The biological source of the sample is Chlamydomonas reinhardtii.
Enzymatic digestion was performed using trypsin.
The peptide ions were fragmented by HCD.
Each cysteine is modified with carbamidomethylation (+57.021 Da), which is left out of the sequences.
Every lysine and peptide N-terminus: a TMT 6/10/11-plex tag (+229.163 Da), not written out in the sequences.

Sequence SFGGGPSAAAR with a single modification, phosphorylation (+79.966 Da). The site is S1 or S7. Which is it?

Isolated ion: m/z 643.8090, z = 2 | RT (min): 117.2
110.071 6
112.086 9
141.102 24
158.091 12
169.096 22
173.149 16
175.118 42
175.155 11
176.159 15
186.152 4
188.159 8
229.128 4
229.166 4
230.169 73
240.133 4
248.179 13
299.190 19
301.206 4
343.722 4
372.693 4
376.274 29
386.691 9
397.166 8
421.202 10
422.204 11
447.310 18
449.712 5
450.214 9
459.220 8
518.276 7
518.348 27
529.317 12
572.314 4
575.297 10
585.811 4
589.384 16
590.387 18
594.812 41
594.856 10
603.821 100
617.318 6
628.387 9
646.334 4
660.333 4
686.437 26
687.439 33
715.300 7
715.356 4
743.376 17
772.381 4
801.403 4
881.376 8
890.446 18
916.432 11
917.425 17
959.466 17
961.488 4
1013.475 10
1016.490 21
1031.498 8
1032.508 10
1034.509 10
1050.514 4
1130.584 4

For b1 at 397.166, y9 at 743.376 and y10 at 890.446, S1 gives a match and placement on S7 gives none. The modification is assigned to S1: S[+79.9663]FGGGPSAAAR.

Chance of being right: 99%
Interpreted peaks: {"tag ion": 230.169, "y1": 175.118, "precursor-H3PO4^2": 594.812, "y10": 890.446, "y9": 743.376, "y1-NH3": 158.091, "imm(R-NH3)": 112.086, "b1": 397.166, "b7-H2O": 881.376, "b5": 715.300, "b5-H3PO4": 617.318, "y2-NH3": 229.128, "b7-H3PO4": 801.403, "y6": 572.314}